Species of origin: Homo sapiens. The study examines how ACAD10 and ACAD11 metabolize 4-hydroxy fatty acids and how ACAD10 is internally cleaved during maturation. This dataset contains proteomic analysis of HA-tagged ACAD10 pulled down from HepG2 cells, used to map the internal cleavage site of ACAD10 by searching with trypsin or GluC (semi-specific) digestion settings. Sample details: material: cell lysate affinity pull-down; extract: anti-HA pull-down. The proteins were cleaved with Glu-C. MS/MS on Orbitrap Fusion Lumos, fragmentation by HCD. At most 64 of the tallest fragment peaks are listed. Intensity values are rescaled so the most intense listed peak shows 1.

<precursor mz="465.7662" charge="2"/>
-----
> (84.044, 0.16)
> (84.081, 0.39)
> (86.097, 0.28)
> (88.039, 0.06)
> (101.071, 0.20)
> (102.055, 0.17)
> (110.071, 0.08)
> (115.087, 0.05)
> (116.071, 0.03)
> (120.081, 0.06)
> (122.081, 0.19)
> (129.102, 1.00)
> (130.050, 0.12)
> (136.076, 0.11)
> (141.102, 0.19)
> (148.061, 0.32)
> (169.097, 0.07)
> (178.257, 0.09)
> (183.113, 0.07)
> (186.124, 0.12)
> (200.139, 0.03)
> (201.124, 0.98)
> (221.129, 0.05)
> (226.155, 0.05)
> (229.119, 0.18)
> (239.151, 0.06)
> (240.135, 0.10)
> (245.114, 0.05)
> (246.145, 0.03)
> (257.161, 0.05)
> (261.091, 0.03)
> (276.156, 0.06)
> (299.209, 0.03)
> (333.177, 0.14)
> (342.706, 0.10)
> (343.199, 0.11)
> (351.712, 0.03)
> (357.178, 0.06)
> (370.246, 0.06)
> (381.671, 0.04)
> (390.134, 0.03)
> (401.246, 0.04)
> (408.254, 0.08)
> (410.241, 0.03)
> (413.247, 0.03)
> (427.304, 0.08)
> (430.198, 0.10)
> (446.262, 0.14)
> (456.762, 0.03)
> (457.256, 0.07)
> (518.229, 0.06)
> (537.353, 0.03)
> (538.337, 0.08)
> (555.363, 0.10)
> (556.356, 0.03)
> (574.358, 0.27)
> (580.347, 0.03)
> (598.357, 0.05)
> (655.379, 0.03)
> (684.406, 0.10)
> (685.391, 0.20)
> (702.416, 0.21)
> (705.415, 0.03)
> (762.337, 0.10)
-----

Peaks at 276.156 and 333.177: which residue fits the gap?
For a gap of 57.021, the match is glycine (G), with residue mass 57.021.

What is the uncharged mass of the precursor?
The m/z less the proton mass (1.00728), all multiplied by 2, is 929.518 Da.

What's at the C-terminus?
Glutamate (E).

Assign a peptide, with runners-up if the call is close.
DLQKIGKE, very high, 99%

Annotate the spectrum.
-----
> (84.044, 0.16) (Imm-E-H2O)
> (84.081, 0.39) (Imm-K-NH3)
> (86.097, 0.28) (Imm-L/I)
> (88.039, 0.06) (a1)
> (101.071, 0.20) (Imm-Q)
> (102.055, 0.17) (Imm-E)
> (110.071, 0.08) (none)
> (115.087, 0.05) (none)
> (116.071, 0.03) (none)
> (120.081, 0.06) (none)
> (122.081, 0.19) (none)
> (129.102, 1.00) (none)
> (130.050, 0.12) (y1-H2O)
> (136.076, 0.11) (none)
> (141.102, 0.19) (none)
> (148.061, 0.32) (y1)
> (169.097, 0.07) (none)
> (178.257, 0.09) (none)
> (183.113, 0.07) (none)
> (186.124, 0.12) (int GK)
> (200.139, 0.03) (none)
> (201.124, 0.98) (a2)
> (221.129, 0.05) (none)
> (226.155, 0.05) (none)
> (229.119, 0.18) (b2)
> (239.151, 0.06) (none)
> (240.135, 0.10) (none)
> (245.114, 0.05) (none)
> (246.145, 0.03) (none)
> (257.161, 0.05) (int QK)
> (261.091, 0.03) (none)
> (276.156, 0.06) (y2)
> (299.209, 0.03) (int KIG)
> (333.177, 0.14) (y3)
> (342.706, 0.10) (y6-H2O 2+)
> (343.199, 0.11) (y6-NH3 2+)
> (351.712, 0.03) (y6 2+)
> (357.178, 0.06) (b3)
> (370.246, 0.06) (int LQK)
> (381.671, 0.04) (none)
> (390.134, 0.03) (none)
> (401.246, 0.04) (none)
> (408.254, 0.08) (y7 2+)
> (410.241, 0.03) (none)
> (413.247, 0.03) (none)
> (427.304, 0.08) (int KIGK)
> (430.198, 0.10) (none)
> (446.262, 0.14) (y4)
> (456.762, 0.03) (parent-H2O 2+)
> (457.256, 0.07) (parent-NH3 2+)
> (518.229, 0.06) (none)
> (537.353, 0.03) (none)
> (538.337, 0.08) (none)
> (555.363, 0.10) (none)
> (556.356, 0.03) (none)
> (574.358, 0.27) (y5)
> (580.347, 0.03) (b5-H2O)
> (598.357, 0.05) (b5)
> (655.379, 0.03) (b6)
> (684.406, 0.10) (y6-H2O)
> (685.391, 0.20) (y6-NH3)
> (702.416, 0.21) (y6)
> (705.415, 0.03) (none)
> (762.337, 0.10) (none)
-----

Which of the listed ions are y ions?
y1, y2, y3, y4, y5, y6 and y7.

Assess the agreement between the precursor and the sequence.
The calculated m/z equals 465.7664; accordingly, the error equals -0.4 ppm.

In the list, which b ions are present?
b2, b3, b5 and b6.

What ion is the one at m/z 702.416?
That's y6 at m/z 702.416, in other words the last 6 residues (QKIGKE), charge 1+.